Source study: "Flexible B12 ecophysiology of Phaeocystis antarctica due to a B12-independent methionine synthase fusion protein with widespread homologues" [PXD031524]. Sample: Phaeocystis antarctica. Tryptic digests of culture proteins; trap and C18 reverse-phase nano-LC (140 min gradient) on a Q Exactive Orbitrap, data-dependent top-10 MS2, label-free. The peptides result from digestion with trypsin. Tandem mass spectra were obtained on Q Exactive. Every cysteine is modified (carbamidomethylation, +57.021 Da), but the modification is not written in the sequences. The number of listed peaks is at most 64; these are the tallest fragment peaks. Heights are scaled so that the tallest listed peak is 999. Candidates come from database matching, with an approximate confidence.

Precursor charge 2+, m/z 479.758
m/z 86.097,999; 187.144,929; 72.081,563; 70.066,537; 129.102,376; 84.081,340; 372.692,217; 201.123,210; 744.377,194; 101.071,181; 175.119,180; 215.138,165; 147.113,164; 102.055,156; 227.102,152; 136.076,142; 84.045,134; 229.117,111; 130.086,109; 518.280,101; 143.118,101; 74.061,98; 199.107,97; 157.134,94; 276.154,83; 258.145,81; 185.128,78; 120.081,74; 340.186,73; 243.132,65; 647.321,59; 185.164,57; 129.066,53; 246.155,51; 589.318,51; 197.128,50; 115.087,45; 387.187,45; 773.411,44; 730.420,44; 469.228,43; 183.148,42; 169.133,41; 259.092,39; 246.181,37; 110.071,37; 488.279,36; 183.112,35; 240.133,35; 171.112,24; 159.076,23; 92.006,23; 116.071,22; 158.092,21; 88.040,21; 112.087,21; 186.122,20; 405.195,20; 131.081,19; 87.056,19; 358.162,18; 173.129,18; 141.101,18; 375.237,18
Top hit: TLPELEEK, firm, 99%
Mods: none
Residues whose order the peaks leave open: T1-L2
Annotated peaks: 70.066: imm P | 74.061: a1 | 84.045: imm E-H2O | 84.081: imm K-NH3 | 86.097: imm L/I | 102.055: imm E | 129.102: y1-H2O | 130.086: y1-NH3 | 147.113: y1 | 187.144: a2 | 197.128: b2-H2O | 199.107: PE-CO internal | 215.138: b2 | 227.102: PE internal | 243.132: EL internal | 258.145: y2-H2O | 259.092: EE internal | 276.154: y2 | 340.186: LPE internal | 372.692: y6²⁺ | 387.187: y3-H2O | 405.195: y3 | 469.228: PELE internal | 518.280: y4 | 647.321: y5 | 744.377: y6